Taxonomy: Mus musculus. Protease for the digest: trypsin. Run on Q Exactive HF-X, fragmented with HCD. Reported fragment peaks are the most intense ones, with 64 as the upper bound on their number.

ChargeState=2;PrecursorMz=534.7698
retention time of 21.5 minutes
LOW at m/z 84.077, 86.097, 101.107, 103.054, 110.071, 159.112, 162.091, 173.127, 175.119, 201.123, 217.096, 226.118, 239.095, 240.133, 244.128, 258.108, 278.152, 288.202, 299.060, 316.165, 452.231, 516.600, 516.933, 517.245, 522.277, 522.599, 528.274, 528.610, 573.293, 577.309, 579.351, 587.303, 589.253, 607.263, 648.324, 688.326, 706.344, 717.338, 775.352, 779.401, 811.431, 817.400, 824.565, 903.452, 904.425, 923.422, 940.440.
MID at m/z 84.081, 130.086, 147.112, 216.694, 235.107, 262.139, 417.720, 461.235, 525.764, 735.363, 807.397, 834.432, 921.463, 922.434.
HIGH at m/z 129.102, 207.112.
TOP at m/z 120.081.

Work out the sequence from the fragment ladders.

Precursor m/z = 534.7698, charge = 2+, neutral mass = 1067.525 Da.

In the y series, reading runs from the C-terminus and begins at water plus a proton (19.018):
y1 147.112: +128.094 = K
y2 262.139: +115.027 = D
y? 648.324: +386.185 = a gap (residues unknown)
y? 735.363: +87.039 = S
y? 834.432: +99.069 = V
y? 921.463: +87.031 = S
Remainder from the last y ion to MH+: 147.07 = F

Beginning at a proton (1.007), read the b ions from the N-terminus:
b2 235.107: +234.100 = a gap that fits A + Y, or F + S, or H + P (order open)
b? 577.309: +342.202 = a gap (residues unknown)
b? 807.397: +230.088 = a gap that fits E + T (order open)
b? 922.434: +115.037 = D
Last b -> MH+ - H2O (whole peptide): 128.09 = K

Between the cleavages of b 577.309 and y 648.324, by the precursor mass: 156.09 = R

So far the sequence reads FSVSR<gap 230.088>DK, with masses in place of the unread parts.

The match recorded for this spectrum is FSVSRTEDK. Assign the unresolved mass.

230.088: TE, 230.090 by calculation
Calculated mass 1067.525 Da; observed 1067.525 Da.

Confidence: confident, 99%
Peak labels: 84.081 = Imm-K-NH3 | 101.107 = Imm-K | 120.081 = Imm-F | 129.102 = y1-H2O | 130.086 = y1-NH3 | 147.112 = y1 | 207.112 = a2 | 217.096 = b2-H2O | 235.107 = b2 | 244.128 = y2-H2O | 262.139 = y2 | 316.165 = b3-H2O | 417.720 = y7++ | 452.231 = y8-H2O++ | 461.235 = y8++ | 525.764 = p-H2O++ | 577.309 = b5 | 648.324 = y5 | 735.363 = y6 | 779.401 = a7 | 807.397 = b7 | 817.400 = y7-NH3 | 834.432 = y7 | 903.452 = y8-H2O | 904.425 = b8-H2O | 921.463 = y8 | 922.434 = b8